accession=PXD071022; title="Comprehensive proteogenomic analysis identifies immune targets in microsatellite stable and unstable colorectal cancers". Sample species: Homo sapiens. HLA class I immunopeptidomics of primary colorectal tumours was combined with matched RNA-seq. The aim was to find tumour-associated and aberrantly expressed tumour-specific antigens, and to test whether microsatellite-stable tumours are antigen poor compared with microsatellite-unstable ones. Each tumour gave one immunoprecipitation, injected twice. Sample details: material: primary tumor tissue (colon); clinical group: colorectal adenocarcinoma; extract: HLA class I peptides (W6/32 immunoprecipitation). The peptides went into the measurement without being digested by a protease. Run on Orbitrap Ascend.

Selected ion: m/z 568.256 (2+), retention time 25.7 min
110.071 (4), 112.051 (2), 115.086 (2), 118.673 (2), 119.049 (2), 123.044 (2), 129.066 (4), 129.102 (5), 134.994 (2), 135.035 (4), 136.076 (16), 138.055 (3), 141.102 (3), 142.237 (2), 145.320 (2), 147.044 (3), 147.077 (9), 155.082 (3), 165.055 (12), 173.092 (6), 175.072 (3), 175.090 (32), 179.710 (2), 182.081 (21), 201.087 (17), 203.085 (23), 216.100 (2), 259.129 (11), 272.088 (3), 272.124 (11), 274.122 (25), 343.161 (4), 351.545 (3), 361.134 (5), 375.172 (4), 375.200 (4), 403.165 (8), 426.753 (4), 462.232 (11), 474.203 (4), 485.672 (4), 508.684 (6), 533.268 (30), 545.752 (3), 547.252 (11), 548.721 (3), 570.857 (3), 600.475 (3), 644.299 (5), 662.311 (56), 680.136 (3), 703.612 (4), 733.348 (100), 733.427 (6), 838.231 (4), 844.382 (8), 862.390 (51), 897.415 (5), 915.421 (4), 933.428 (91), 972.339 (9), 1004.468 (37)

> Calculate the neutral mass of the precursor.
Taking the proton mass 1.00728 off the m/z and then multiplying by 2 gives 1134.497 Da.

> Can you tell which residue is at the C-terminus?
A = alanine.

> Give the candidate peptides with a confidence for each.
MAAEAEASREA, very high, 99%

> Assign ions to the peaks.
175.09 a2
201.09 y2-H2O
203.09 b2
272.12 int. AAE
274.12 b3
343.16 int. AAEA
375.17 a4
375.20 y3
403.17 b4
462.23 y4
474.20 b5
533.27 y5
644.30 y6-H2O
662.31 y6
733.35 y7
844.38 y8-H2O
862.39 y8
915.42 y9-H2O
933.43 y9
1004.47 y10

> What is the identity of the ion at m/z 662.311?
The peak at m/z 662.311 is assigned to y6, which represents the last 6 residues (EASREA), charge 1+.

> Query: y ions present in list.
y3, y4, y5, y6, y7, y8, y9 and y10.